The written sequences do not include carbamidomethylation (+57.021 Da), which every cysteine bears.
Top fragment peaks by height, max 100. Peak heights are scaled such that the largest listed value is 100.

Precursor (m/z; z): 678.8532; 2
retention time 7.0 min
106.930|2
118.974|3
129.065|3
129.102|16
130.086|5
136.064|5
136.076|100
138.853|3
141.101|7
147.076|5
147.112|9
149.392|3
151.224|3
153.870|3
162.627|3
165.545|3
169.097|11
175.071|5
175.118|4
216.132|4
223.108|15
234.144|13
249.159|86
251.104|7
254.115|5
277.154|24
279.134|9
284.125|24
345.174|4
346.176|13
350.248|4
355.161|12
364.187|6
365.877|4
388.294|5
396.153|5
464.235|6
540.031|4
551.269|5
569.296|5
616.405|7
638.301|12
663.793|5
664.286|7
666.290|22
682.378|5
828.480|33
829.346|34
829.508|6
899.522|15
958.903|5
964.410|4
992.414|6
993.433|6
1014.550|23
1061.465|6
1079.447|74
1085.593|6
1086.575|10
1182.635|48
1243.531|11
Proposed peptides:
* SSPADAPDIDKLK (99%)
Modified residues: none
Calculated monoisotopic mass: 1355.6933 Da
Precursor mass error: -1.0 ppm
Explained intensity: 29%
Neutral mass: 1355.692 Da
Stretches of unproven order: P7-D8, I9-D10, K11-L12
Fragment matches:
| m/z | ion |
|---|---|
| 129.102 | y1-H2O+ |
| 130.086 | y1-NH3+ |
| 147.076 | a2+ |
| 147.112 | y1+ |
| 175.071 | b2+ |
| 254.115 | b3-H2O+ |
| 284.125 | int PAD |
| 355.161 | int PADA |
| 388.294 | y3+ |
| 569.296 | int PDIDK |
| 616.405 | y5+ |
| 682.378 | int PDIDKL |
| 828.480 | y7+ |
| 899.522 | y8+ |
| 1014.550 | y9+ |
| 1085.593 | y10+ |
| 1182.635 | y11+ |

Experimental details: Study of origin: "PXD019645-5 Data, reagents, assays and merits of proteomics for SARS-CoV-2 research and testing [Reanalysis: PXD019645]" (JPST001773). Digestion was done with trypsin. Spectra were acquired on Orbitrap Fusion Lumos.